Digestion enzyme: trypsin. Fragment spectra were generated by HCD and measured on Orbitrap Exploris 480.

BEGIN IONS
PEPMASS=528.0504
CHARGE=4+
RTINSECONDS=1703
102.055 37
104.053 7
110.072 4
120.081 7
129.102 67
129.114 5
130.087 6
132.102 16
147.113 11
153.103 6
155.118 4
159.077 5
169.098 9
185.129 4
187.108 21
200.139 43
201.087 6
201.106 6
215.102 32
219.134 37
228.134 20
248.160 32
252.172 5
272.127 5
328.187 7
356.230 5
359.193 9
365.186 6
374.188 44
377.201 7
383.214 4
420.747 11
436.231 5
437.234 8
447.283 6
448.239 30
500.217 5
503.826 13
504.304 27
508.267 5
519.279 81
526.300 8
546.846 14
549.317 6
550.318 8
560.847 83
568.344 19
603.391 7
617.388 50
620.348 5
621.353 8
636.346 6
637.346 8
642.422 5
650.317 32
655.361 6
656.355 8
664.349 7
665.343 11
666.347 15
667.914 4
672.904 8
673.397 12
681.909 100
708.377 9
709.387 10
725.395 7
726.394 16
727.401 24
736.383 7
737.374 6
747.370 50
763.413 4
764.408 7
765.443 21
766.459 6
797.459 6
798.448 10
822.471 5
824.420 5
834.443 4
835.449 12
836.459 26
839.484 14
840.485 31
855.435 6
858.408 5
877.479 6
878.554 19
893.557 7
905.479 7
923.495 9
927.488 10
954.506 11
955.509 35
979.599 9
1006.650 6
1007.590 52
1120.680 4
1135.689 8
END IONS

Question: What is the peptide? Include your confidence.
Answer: NIKPLADRVLIEPMAAETK
Conf.: very high

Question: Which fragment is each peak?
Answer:
m/z 147.113: y1
m/z 248.160: y2
m/z 377.201: y3
m/z 448.239: y4
m/z 519.279: y5
m/z 650.317: y6
m/z 747.370: y7
m/z 374.188: y7^2+
m/z 877.479: y16^2+
m/z 228.134: b2
m/z 356.230: b3
m/z 1007.590: b9
m/z 504.304: b9^2+
m/z 1120.680: b10
m/z 560.847: b10^2+
m/z 617.388: b11^2+
m/z 681.909: b12^2+
m/z 621.353: b17^3+
m/z 129.102: y1-H2O
m/z 130.087: y1-NH3
m/z 359.193: y3-H2O
m/z 365.186: y7-H2O^2+
m/z 858.408: y8-H2O
m/z 763.413: y14-H2O^2+
m/z 672.904: b12-H2O^2+
m/z 673.397: b12-NH3^2+
m/z 822.471: b15-H2O^2+
m/z 200.139: a2
m/z 979.599: a9
m/z 185.129: internal-LA
m/z 201.087: internal-AE
m/z 500.217: internal-PMAAE
m/z 102.055: immonium E
m/z 104.053: immonium M
m/z 129.114: immonium R